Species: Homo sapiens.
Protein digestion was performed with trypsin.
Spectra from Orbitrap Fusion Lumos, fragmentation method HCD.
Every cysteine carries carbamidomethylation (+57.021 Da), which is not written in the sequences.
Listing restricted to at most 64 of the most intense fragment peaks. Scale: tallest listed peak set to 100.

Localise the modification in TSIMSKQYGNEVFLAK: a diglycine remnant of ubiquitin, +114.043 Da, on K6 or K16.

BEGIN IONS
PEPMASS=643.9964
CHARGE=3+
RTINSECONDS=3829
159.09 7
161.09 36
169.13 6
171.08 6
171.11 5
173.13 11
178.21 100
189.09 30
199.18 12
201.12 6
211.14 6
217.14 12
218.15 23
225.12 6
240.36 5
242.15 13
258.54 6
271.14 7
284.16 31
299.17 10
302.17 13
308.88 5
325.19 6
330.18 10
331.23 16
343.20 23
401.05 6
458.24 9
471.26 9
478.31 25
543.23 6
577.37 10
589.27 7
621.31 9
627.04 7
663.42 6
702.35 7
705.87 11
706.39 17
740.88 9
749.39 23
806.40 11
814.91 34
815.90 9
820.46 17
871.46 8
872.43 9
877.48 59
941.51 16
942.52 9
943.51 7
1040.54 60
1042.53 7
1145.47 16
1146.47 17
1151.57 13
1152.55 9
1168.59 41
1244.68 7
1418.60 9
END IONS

On the basis of y8 at 877.48, y9 at 1040.54 and y10 at 1168.59, the site that fits is K6, not K16. Modified at K6: TSIMSK[GG]QYGNEVFLAK.

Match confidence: 99%
Peak labels: y2 at 218.15, y3 at 331.23, y4 at 478.31, y5 at 577.37, y7 at 820.46, y8 at 877.48, y9 at 1040.54, y10 at 1168.59, y11++ at 705.87, y12++ at 749.39, y13++ at 814.91, y14++ at 871.46, b2 at 189.09, b3 at 302.17, y2-NH3 at 201.12, y10-NH3 at 1151.57, y12-NH3++ at 740.88, y13-NH3++ at 806.40, b2-H2O at 171.08, b3-H2O at 284.16, b7-H2O at 872.43, a2 at 161.09, int. SK[GG] at 330.18, int. SK[GG]Q at 458.24